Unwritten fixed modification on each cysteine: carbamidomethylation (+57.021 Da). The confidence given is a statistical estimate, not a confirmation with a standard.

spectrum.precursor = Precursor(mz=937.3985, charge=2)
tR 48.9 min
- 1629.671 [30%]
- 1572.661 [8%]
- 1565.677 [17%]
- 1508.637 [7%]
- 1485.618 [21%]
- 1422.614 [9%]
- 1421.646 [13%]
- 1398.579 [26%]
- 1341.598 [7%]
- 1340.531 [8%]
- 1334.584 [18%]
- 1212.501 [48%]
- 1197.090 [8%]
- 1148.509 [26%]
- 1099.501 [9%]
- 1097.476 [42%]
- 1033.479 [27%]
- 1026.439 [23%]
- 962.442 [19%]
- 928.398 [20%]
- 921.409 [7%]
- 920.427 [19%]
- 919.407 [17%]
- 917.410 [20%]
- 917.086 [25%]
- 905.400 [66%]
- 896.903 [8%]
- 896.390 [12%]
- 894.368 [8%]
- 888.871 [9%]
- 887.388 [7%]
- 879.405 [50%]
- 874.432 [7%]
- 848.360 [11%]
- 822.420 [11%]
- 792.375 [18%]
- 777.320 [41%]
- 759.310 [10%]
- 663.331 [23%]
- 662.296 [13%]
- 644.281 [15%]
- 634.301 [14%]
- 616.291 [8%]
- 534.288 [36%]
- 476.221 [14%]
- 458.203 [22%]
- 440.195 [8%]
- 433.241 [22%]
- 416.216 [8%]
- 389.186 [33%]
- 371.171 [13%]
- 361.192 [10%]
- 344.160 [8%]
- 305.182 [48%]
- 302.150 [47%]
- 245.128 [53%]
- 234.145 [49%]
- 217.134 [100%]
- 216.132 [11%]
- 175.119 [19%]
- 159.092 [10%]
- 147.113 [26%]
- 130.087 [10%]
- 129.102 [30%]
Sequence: PFGSSWDAM(ox)SEETQASK
Reliability: 99%
Mods: oxidation on M9; Chemical formula: C79H116N20O31S; Precursor mass error: -0.6 ppm; Observed mass: 1872.782 Da; Stretches of unproven order: none
Interpreted peaks:
ion	m/z
a2+	217.134
prec-CH4SO++	905.400
b2+	245.128
y8+	879.405
y2+	234.145
y11+	1212.501
y3+	305.182
b3+	302.150
y10+	1097.476
b7+	777.320
y5+	534.288
b4+	389.186
y1-H2O+	129.102
y15+	1629.671
y10-CH4SO+	1033.479
y12+	1398.579
y11-CH4SO+	1148.509
y1+	147.113
y9+	1026.439
y6+	663.331
y4+	433.241
b5-H2O+	458.203
y13+	1485.618
prec-H2O++	928.398
y9-CH4SO+	962.442
y12-CH4SO+	1334.584
y7+	792.375
y15-CH4SO+	1565.677
b6-H2O+	644.281
a6+	634.301
b6+	662.296
b4-H2O+	371.171
b8+	848.360
y2-H2O+	216.132
y1-NH3+	130.087
b7-H2O+	759.310
imm(W)	159.092
y16++	888.871
y4-NH3+	416.216
y14+	1572.661

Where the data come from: The sample was taken from Ectocarpus siliculosus. The sample: strain: Ec32; material: histones from isolated nuclei; extract: acid-extracted histones, SDS-PAGE gel band, protease digest. The protein sample was treated with trypsin for digestion. Spectra from Q Exactive HF-X, fragmentation method HCD.